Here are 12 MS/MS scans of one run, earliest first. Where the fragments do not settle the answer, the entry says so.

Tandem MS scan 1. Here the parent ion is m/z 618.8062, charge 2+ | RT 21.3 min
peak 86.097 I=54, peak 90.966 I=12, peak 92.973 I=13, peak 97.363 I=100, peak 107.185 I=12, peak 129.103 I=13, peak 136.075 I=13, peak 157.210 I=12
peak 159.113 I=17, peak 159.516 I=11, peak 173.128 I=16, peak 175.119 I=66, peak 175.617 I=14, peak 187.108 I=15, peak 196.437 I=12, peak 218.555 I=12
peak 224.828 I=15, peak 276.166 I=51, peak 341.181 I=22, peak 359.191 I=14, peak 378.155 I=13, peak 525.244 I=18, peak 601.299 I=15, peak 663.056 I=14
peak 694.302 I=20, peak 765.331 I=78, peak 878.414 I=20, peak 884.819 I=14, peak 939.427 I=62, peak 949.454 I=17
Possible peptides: unassigned

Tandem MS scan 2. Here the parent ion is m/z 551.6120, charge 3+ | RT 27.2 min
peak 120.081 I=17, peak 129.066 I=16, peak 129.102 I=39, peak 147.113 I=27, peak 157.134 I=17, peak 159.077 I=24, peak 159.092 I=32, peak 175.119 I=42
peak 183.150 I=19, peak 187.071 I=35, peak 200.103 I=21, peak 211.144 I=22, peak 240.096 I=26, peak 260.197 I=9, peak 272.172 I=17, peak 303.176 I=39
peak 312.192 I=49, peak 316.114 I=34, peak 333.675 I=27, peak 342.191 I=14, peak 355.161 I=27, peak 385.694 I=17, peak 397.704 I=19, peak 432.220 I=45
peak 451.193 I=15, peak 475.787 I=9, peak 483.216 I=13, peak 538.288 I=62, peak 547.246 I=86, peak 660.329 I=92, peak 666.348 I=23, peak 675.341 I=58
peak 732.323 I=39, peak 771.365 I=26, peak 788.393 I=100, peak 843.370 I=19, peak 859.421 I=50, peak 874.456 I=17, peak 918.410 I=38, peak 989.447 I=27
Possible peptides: no confident match

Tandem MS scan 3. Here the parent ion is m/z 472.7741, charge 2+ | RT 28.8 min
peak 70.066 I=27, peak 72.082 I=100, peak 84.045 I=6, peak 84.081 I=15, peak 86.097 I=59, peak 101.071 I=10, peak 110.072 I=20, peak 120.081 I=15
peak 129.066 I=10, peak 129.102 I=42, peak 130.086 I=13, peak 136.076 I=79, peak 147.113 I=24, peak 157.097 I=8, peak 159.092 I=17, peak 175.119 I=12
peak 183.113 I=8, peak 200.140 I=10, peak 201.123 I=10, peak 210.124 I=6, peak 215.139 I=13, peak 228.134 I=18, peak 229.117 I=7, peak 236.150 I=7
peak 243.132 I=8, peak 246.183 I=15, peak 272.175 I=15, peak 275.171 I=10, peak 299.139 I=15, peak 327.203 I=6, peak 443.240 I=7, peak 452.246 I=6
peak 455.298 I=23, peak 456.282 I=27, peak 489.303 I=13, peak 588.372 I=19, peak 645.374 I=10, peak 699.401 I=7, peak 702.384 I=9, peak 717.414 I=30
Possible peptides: {"WIAAMKPK": "30%", "TVAGADLAVK": "15%"}
The evidence is split between these peptides.
Peak assignments, taking the likeliest candidate:
147.113	y1
645.374	y6
129.102	y1-H2O
130.086	y1-NH3
272.175	a2
70.066	immonium P
84.081	immonium K-NH3
86.097	immonium L/I
159.092	immonium W

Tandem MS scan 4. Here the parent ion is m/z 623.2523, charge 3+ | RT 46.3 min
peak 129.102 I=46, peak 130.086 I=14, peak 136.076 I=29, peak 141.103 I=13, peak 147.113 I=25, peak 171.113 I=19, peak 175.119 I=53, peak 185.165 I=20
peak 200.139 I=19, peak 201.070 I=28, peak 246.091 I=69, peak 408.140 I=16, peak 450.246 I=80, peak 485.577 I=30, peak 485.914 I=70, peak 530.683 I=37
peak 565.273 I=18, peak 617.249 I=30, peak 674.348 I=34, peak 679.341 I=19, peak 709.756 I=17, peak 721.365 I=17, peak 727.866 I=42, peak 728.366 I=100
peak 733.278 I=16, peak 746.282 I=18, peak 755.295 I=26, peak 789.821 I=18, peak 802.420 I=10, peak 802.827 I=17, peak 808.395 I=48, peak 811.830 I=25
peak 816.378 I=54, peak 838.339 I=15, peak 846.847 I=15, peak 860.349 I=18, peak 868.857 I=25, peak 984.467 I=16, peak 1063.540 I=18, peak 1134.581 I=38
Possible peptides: unidentified

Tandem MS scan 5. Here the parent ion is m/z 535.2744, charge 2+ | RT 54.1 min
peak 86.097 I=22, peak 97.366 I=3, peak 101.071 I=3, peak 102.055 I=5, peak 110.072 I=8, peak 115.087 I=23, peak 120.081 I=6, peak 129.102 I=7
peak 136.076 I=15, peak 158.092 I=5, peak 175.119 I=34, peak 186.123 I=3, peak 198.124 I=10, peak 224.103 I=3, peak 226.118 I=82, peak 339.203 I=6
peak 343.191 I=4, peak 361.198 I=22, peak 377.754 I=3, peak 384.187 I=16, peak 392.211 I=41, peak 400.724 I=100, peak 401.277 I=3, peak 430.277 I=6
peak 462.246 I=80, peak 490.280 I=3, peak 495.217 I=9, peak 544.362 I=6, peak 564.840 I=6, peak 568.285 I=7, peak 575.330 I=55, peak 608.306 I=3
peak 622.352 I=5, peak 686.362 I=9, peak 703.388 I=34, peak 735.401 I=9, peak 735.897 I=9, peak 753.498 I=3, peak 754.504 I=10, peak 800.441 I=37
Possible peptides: {"TAFAAYQAAR": "30%"}
Peak assignments:
175.119	y1
608.306	y5
158.092	y1-NH3
101.071	immonium Q
120.081	immonium F
136.076	immonium Y

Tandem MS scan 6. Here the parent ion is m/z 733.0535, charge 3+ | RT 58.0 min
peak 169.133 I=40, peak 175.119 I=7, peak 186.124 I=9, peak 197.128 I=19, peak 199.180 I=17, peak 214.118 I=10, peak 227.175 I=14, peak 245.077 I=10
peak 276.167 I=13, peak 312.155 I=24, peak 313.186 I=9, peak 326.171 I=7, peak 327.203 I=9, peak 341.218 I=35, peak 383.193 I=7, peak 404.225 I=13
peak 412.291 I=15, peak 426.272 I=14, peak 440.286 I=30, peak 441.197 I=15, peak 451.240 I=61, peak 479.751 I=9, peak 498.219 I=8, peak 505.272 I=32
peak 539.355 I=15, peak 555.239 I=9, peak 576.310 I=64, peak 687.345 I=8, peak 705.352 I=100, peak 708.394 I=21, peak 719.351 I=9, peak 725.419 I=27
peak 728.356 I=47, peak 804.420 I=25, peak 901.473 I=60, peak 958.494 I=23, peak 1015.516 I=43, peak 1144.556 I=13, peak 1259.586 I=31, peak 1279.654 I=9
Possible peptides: unknown

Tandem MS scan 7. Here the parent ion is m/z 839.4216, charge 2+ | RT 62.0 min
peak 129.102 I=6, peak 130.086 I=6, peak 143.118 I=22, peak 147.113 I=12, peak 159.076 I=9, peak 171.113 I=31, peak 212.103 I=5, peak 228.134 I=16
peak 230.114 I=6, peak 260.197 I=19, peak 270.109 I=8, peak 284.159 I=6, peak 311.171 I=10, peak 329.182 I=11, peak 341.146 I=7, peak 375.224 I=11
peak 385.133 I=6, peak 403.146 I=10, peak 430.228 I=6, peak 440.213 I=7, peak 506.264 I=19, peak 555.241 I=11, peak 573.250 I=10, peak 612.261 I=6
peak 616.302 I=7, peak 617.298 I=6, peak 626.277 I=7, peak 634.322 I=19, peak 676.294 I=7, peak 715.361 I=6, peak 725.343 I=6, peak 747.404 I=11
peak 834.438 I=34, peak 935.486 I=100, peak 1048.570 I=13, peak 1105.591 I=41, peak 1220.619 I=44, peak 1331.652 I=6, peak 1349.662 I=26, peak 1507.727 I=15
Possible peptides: no reliable match

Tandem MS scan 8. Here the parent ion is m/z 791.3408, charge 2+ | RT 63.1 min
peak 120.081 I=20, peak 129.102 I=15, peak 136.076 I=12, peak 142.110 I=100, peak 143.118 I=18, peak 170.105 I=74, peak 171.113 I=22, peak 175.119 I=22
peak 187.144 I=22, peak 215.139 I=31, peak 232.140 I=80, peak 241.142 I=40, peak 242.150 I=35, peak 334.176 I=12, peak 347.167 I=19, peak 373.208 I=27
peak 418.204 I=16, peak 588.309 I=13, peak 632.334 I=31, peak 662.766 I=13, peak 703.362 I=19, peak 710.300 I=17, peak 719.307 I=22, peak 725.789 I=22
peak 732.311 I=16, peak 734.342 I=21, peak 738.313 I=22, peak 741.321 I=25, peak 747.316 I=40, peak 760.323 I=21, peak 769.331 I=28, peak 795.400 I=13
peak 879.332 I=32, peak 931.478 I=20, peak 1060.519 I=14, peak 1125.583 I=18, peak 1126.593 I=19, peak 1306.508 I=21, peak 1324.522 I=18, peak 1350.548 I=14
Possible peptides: unknown

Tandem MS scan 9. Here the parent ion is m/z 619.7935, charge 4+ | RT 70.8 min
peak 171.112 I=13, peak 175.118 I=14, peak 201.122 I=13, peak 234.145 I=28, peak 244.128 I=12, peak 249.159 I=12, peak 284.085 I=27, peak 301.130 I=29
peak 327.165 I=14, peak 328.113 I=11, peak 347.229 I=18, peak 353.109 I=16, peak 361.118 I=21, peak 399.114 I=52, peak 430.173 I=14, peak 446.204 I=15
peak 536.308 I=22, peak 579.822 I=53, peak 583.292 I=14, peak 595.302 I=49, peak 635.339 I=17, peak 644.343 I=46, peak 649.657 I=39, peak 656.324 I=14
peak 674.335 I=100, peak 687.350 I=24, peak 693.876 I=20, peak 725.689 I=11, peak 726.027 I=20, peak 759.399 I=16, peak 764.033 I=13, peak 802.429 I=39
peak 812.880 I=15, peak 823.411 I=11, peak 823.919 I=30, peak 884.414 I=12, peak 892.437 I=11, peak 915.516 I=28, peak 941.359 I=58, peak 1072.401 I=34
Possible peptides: unidentified

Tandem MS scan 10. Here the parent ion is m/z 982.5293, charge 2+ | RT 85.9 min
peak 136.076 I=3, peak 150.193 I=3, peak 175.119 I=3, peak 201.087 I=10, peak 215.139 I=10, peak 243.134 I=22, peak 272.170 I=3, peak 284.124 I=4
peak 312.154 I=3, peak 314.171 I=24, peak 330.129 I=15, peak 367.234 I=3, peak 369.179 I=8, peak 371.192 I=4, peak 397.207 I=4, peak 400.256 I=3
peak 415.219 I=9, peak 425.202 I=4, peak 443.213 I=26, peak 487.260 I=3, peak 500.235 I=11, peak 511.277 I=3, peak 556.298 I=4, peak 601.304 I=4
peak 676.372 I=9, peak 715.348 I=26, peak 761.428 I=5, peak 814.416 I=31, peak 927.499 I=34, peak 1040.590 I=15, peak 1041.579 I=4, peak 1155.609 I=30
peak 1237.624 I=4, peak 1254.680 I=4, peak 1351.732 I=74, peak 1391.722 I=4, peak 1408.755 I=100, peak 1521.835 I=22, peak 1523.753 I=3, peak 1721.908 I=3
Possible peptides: unassigned

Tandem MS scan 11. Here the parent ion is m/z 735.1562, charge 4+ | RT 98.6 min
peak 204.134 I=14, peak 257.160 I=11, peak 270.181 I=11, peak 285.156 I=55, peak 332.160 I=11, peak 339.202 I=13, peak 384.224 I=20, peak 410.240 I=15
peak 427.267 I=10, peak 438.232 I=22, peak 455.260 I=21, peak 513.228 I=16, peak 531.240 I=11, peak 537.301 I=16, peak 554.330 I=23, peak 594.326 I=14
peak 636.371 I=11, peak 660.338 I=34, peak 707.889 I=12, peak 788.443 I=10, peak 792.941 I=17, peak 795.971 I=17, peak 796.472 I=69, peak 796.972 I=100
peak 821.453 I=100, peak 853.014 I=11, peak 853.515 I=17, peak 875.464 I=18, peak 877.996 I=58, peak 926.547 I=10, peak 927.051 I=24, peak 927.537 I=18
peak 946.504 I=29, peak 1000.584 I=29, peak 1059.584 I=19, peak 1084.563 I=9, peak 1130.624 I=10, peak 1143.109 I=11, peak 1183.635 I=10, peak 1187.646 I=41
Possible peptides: no peptide assigned

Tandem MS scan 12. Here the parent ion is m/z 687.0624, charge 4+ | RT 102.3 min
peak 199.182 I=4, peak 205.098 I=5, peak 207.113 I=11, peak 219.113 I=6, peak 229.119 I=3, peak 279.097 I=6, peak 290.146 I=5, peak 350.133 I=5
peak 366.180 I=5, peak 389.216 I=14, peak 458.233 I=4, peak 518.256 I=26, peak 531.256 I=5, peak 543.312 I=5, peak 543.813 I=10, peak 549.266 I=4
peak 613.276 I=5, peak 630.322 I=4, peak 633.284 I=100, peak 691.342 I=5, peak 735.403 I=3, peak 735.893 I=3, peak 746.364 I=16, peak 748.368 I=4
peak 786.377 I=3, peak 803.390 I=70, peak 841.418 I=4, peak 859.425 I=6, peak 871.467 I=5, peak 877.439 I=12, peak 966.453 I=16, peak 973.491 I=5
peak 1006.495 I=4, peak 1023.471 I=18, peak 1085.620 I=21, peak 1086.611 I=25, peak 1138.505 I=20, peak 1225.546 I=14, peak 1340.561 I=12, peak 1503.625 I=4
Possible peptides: no confident match

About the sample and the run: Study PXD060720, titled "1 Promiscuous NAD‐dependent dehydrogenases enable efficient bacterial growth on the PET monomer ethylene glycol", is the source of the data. This sample is of Paracoccus denitrificans SD1 origin. The study asks which enzymes let Paracoccus denitrificans grow on the PET monomer ethylene glycol. Label-free whole-cell proteomics compared cells grown on ethylene glycol with cells grown on glyoxylate, and also profiled laboratory-evolved strains grown on ethylene glycol. Sample conditions: material: cells. The sample was digested using trypsin. The mass spectrometer used was Orbitrap Exploris 480, with HCD as the fragmentation method.